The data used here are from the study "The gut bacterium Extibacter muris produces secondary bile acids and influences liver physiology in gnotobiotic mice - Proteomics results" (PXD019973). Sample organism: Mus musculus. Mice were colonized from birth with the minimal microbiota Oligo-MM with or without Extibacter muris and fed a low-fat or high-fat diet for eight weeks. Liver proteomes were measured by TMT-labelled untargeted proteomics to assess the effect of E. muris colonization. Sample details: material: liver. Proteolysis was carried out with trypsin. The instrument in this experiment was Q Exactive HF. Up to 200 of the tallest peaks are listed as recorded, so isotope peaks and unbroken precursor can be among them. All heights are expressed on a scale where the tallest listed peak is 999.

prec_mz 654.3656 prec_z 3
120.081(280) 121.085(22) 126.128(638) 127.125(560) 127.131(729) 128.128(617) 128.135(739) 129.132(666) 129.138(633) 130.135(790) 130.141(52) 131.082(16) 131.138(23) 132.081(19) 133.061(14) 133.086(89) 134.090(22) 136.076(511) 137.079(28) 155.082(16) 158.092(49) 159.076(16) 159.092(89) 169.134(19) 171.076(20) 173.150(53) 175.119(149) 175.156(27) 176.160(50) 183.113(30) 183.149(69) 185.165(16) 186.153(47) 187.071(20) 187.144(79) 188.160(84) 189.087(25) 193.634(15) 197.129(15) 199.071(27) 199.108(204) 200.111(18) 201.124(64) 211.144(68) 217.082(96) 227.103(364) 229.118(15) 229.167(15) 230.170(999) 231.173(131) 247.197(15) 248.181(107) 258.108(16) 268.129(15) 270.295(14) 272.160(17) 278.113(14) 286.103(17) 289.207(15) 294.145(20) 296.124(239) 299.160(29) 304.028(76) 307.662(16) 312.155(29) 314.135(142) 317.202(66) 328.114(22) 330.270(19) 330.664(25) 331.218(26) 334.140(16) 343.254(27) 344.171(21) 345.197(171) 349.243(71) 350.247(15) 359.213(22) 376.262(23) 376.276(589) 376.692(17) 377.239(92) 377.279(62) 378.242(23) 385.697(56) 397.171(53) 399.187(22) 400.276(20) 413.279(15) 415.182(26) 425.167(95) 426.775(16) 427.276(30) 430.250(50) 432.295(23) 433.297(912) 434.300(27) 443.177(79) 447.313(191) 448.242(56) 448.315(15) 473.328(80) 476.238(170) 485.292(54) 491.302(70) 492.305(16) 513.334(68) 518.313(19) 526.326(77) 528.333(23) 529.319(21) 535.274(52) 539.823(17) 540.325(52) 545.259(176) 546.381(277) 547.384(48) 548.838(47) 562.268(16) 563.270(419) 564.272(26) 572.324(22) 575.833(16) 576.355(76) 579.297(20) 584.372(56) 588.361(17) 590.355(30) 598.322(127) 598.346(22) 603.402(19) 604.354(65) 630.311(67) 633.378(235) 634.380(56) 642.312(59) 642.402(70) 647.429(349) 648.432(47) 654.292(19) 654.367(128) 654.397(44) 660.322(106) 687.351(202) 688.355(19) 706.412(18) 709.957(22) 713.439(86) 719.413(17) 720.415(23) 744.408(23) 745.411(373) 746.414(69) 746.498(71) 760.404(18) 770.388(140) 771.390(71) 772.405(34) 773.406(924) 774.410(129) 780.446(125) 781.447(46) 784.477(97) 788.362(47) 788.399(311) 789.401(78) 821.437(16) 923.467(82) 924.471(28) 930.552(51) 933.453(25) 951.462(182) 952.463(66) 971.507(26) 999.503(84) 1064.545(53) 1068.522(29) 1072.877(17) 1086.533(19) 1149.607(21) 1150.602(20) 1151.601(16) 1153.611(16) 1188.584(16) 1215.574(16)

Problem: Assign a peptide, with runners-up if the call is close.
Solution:
- [TMT6plex]-DMSPLPESEVTLGK[TMT6plex] (confidence 90%)

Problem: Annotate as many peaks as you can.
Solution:
ion	m/z
reporter ion	126.128
reporter ion	127.125
reporter ion	127.131
reporter ion	128.128
reporter ion	128.135
reporter ion	129.132
reporter ion	129.138
reporter ion	130.135
reporter ion	130.141
reporter ion	131.138
whole tag	230.170
whole tag M+1	231.173
internal TLG	272.160
internal PES-H2O	296.124
internal PES	314.135
a1	317.202
b1	345.197
y1	376.276
y1 M+1	377.279
y2	433.297
y2 M+1	434.300
internal PESE	443.177
a2	448.242
b2	476.238
a3	535.274
b3-H2O	545.259
y3	546.381
y3 M+1	547.384
b3	563.270
b3 M+1	564.272
b4-H2O	642.312
y4	647.429
y4 M+1	648.432
b4	660.322
a5	745.411
a5 M+1	746.414
y5	746.498
b5	773.406
b5 M+1	774.410
a7	971.507
b7	999.503
b8-H2O	1068.522
b8	1086.533
b9	1215.574